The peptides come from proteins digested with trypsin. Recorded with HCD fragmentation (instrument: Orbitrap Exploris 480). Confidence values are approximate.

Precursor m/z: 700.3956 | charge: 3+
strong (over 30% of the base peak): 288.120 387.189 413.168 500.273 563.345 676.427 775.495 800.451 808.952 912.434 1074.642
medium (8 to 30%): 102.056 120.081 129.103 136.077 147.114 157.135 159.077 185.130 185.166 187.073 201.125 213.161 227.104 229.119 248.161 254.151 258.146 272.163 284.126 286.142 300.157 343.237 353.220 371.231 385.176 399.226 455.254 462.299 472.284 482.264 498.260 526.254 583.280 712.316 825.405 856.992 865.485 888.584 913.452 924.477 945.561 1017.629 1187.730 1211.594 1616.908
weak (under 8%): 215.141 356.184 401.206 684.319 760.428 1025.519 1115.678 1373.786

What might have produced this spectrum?
#1 TGEVLPEGEIGELVITTLTK (99%)

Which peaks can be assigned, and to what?
147.114 -> y1, 248.161 -> y2, 462.299 -> y4, 563.345 -> y5, 676.427 -> y6, 775.495 -> y7, 888.584 -> y8, 1017.629 -> y9, 1074.642 -> y10, 1187.730 -> y11, 1373.786 -> y13, 800.451 -> y15++, 856.992 -> y16++, 159.077 -> b2, 288.120 -> b3, 387.189 -> b4, 500.273 -> b5, 912.434 -> b9, 1025.519 -> b10, 1211.594 -> b12, 129.103 -> y1-H2O, 343.237 -> y3-H2O, 482.264 -> b5-H2O, 185.166 -> VL-CO internal, 187.073 -> GE internal, 201.125 -> EV-CO internal, 213.161 -> VL internal, 215.141 -> IT internal, 227.104 -> PE internal, 229.119 -> EV internal, 284.126 -> PEG internal, 286.142 -> GEV internal, 300.157 -> GEI internal, 399.226 -> GEVL internal, 413.168 -> PEGE internal, 526.254 -> PEGEI internal, 102.056 -> imm E
Likely interfering peptide: LASVIPFEQAVELLKDSIK, 3+, precursor 700.74. Ions: 185.130 -> b2, 272.163 -> b3, 371.231 -> b4, 945.561 -> y8, 1115.678 -> y10, 1616.908 -> y14